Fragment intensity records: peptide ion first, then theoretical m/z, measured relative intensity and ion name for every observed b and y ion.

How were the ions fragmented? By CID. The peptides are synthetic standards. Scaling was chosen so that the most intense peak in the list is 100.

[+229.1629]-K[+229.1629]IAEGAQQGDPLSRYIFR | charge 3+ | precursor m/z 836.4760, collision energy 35
322.187	2	y2
377.722	1	y5^2
386.278	3	b3^2
421.238	2	y6^2
435.271	2	y3
450.800	4	b4^2
477.780	1	y7^2
479.310	4	b5^2
514.829	3	b6^2
526.306	100	y8^2
578.858	6	b7^2
583.819	2	y9^2
587.428	12	b1
598.335	7	y4
612.330	2	y10^2
642.887	6	b8^2
671.398	6	b9^2
676.359	4	y11^2
700.512	7	b2
728.912	32	b10^2
740.389	3	y12^2
754.436	7	y5
771.549	10	b3
775.907	4	y13^2
777.438	8	b11^2
804.418	62	y14^2
841.468	1	y6
868.939	1	y15^2
877.496	8	b13^2
900.592	13	b4
904.458	4	y16^2
954.552	1	y7
955.547	4	b14^2
957.613	3	b5
961.000	4	y17^2
1028.651	7	b6
1037.078	6	b15^2
1051.605	14	y8
1093.620	8	b16^2
1156.709	4	b7
1166.632	15	y9
1284.768	3	b8
1341.789	1	b9
1456.816	54	b10

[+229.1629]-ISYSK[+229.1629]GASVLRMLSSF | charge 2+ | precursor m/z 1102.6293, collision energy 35
343.254	6	b1
430.286	3	b2
584.275	2	y5
593.350	4	b3
626.869	4	b8^2
676.403	7	b9^2
680.382	2	b4
732.945	8	b10^2
740.376	5	y6
762.942	1	y12^2
806.458	7	y13^2
810.995	20	b11^2
853.460	13	y7
876.516	15	b12^2
887.990	8	y14^2
931.506	24	y15^2
933.058	19	b13^2
952.528	10	y8
976.574	29	b14^2
1020.090	100	b15^2
1037.640	19	b5
1039.560	13	y9
1110.598	2	y10
1165.698	9	b7
1167.619	15	y11
1252.730	5	b8
1351.799	6	b9
1464.883	5	b10
1524.877	3	y12
1611.909	6	y13
1620.984	1	b11
1774.972	4	y14
1862.004	14	y15

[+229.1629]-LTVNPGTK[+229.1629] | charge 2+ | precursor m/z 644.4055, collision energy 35
316.202	3	y4^2
343.254	27	b1
376.276	18	y1
444.302	35	b2
473.282	1	y7^2
477.323	7	y2
534.345	9	y3
543.370	41	b3
631.398	100	y4
657.413	64	b4
745.441	55	y5
754.466	3	b5
811.488	3	b6
844.509	22	y6
912.535	8	b7
945.557	46	y7

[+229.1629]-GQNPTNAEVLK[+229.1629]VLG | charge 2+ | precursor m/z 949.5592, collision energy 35
287.192	1	b1
415.250	5	b2
529.293	17	b3
626.346	2	b4
645.450	8	y4
727.394	4	b5
758.534	8	y5
805.967	100	b11^2
841.437	20	b6
855.501	94	b12^2
857.602	10	y6
912.474	75	b7
986.645	5	y7
1041.516	10	b8
1057.682	5	y8
1140.585	12	b9
1171.725	4	y9
1253.669	8	b10
1272.772	3	y10
1369.825	20	y11
1483.868	5	y12
1611.927	1	y13

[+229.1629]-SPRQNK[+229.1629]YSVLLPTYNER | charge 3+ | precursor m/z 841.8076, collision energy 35
304.162	1	y2
317.202	5	b1
406.732	2	b5^2
570.356	4	b3
581.268	4	y4
585.361	7	b6^2
596.322	1	y10^2
666.893	14	b7^2
677.854	1	y11^2
682.315	4	y5
698.415	2	b4
710.409	37	b8^2
759.943	61	b9^2
779.368	75	y6
812.458	6	b5
816.485	100	b10^2
856.483	3	y12^2
873.027	77	b11^2
892.452	24	y7
913.504	7	y13^2
921.554	4	b12^2
972.078	7	b13^2
977.533	8	y14^2
1005.536	26	y8
1053.609	4	b14^2
1104.605	36	y9
1110.631	16	b15^2
1169.715	4	b6
1175.152	57	b16^2
1191.637	11	y10
1354.700	7	y11
1631.963	2	b10
1745.047	3	b11

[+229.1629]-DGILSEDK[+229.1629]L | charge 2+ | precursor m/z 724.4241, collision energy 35
345.197	21	b1
402.219	12	b2
489.360	100	y2
515.303	29	b3
604.387	15	y3
628.387	24	b4
658.877	51	b8^2
733.429	6	y4
820.461	25	y5
844.461	12	b6
933.545	32	y6
959.488	82	b7
1046.630	4	y7
1103.651	24	y8

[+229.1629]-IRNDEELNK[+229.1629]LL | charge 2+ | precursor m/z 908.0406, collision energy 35
343.254	3	b1
499.355	6	b2
602.444	8	y3
607.322	2	b8^2
613.398	7	b3
716.487	9	y4
728.425	83	b4
736.917	4	y10^2
785.951	54	b9^2
829.571	42	y5
842.493	100	b10^2
857.468	15	b5
958.613	21	y6
986.510	20	b6
1087.656	61	y7
1099.594	5	b7
1202.683	7	y8
1213.637	9	b8
1316.726	9	y9
1472.827	2	y10

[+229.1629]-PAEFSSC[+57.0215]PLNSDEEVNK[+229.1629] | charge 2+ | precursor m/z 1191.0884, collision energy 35
376.276	16	y1
398.260	12	b2
490.319	22	y2
527.303	45	b3
589.387	22	y3
638.833	1	y9^2
674.371	38	b4
687.359	2	y10^2
718.430	24	y4
761.403	31	b5
847.472	79	y5
848.435	57	b6
927.941	2	y14^2
962.499	25	y6
992.462	9	y15^2
1008.466	60	b7
1049.531	33	y7
1105.519	4	b8
1163.574	100	y8
1218.603	17	b9
1276.658	5	y9
1332.646	22	b10
1373.711	86	y10
1419.678	8	b11
1533.742	24	y11
1534.704	72	b12
1620.774	18	y12
1663.747	11	b13
1707.806	21	y13
1792.790	16	b14
1854.874	15	y14
1891.858	13	b15
1983.917	6	y15

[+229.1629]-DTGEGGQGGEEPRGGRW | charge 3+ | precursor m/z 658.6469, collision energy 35
345.197	30	b1
364.701	60	y6^2
429.222	15	y7^2
446.245	5	b2
475.241	15	y4
503.266	10	b3
550.765	10	y10^2
614.794	10	y11^2
632.309	40	b4
643.305	15	y12^2
671.816	25	y13^2
689.330	15	b5
728.395	10	y6
736.337	5	y14^2
746.352	10	b6
750.350	15	b13^2
764.848	10	y15^2
807.371	10	b15^2
815.372	100	y16^2
874.410	15	b7
931.432	5	b8
1117.496	20	b10
1246.538	30	b11

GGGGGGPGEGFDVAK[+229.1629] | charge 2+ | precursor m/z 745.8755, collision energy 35
343.136	8	b6
376.276	46	y1
440.189	2	b7
447.313	60	y2
497.210	3	b8
526.285	2	y8^2
546.381	29	y3
574.811	78	y9^2
603.322	40	y10^2
626.253	19	b9
631.833	13	y11^2
660.343	18	y12^2
661.408	43	y4
683.274	8	b10
688.854	26	y13^2
717.365	13	y14^2
808.477	21	y5
830.343	16	b11
865.498	100	y6
945.370	16	b12
994.541	25	y7
1044.438	18	b13
1051.562	5	y8
1115.475	19	b14
1148.615	19	y9
1205.636	3	y10
1262.658	1	y11

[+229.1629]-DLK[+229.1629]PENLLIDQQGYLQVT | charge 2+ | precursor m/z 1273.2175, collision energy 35
458.281	2	b2
460.277	3	y4
680.361	1	y6
747.968	9	b9^2
805.482	35	b10^2
808.420	3	y7
815.539	37	b3
869.511	11	b11^2
912.592	2	b4
933.540	20	b12^2
936.479	10	y8
962.051	9	b13^2
1041.635	15	b5
1043.583	44	b14^2
1044.581	2	y16^2
1051.505	6	y9
1100.125	46	b15^2
1101.123	4	y17^2
1155.677	22	b6
1164.589	100	y10
1213.688	85	b17^2
1381.846	27	b8
1390.758	1	y12
1494.930	62	b9
1504.801	2	y13
1609.957	61	b10
1730.896	8	y15
1738.015	11	b11
1866.074	3	b12

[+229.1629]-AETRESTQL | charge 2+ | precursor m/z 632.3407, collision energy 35
301.207	10	b1
344.203	8	b4^2
361.208	2	y3
408.724	15	b5^2
417.719	4	y7^2
430.250	68	b2
448.240	2	y4
452.240	11	b6^2
502.764	22	b7^2
531.298	12	b3
566.793	100	b8^2
577.283	7	y5
687.399	3	b4
733.384	2	y6
816.441	3	b5
834.432	65	y7
903.473	2	b6
963.474	15	y8
1004.521	5	b7
1132.580	2	b8

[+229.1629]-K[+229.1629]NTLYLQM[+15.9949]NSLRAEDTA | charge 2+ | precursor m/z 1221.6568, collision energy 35
915.603	7	b4
1069.096	13	b14^2
1078.666	7	b5
1126.609	100	b15^2
1191.750	33	b6

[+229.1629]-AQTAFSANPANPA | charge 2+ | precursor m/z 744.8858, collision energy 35
301.207	8	b1
429.266	3	b2
469.241	29	y5
530.314	6	b3
583.283	13	y6
601.351	22	b4
654.321	6	y7
748.419	10	b5
835.451	6	b6
888.421	5	y9
906.488	27	b7
959.458	2	y10
1020.531	100	b8
1188.621	14	b10
1302.664	94	b11